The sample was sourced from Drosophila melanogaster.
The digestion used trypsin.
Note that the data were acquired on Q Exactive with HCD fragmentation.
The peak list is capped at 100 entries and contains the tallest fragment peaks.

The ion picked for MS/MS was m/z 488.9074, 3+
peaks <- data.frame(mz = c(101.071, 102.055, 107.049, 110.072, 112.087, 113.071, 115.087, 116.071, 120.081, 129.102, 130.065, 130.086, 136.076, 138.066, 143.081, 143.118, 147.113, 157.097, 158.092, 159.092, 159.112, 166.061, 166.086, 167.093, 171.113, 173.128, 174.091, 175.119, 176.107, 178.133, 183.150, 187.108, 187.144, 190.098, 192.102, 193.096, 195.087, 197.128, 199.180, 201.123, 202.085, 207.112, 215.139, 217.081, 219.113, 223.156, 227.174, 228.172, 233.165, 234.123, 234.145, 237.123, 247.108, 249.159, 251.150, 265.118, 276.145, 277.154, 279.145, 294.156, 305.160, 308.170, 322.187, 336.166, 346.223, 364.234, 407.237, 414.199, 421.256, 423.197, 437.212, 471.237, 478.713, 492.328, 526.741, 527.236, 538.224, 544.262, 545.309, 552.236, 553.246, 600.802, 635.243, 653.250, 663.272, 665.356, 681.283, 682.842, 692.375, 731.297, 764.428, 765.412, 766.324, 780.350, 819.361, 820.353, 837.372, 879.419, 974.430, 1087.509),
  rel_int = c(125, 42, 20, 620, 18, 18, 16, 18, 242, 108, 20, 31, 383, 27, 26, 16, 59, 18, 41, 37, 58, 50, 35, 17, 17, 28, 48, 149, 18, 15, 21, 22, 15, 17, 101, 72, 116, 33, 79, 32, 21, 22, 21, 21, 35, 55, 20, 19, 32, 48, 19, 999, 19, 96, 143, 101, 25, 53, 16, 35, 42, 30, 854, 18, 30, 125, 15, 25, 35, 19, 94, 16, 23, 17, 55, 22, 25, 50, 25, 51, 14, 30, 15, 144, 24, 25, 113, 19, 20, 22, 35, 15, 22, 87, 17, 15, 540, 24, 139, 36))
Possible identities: {"TYILHGVEDDFR": 0.99}
Modifications: none
Backbone bonds with an ion: 10 of 11
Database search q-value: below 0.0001
Observed mass: 1463.700 Da
Order taken from the database: T1-Y2
Marked peaks:
102.055 → Imm-E
110.072 → Imm-H
112.087 → Imm-R-NH3
120.081 → Imm-F
129.102 → GV-CO internal
136.076 → Imm-Y
157.097 → GV internal
158.092 → y1-NH3
167.093 → HG-CO internal
175.119 → y1
195.087 → HG internal
199.180 → IL-CO internal
219.113 → y3 2+
223.156 → LH-CO internal
227.174 → IL internal
237.123 → a2
247.108 → b2-H2O
249.159 → YI-CO internal
251.150 → LH internal
265.118 → b2
277.154 → YI internal
294.156 → HGV internal
305.160 → y2-NH3
308.170 → LHG internal
322.187 → y2
364.234 → ILH internal
407.237 → LHGV internal
421.256 → ILHG internal
423.197 → HGVE internal
437.212 → y3
478.713 → y8-H2O 2+
544.262 → y9 2+
552.236 → y4
600.802 → y10 2+
663.272 → y5-H2O
681.283 → y5
780.350 → y6
819.361 → y7-H2O
820.353 → y7-NH3
837.372 → y7
974.430 → y8
1087.509 → y9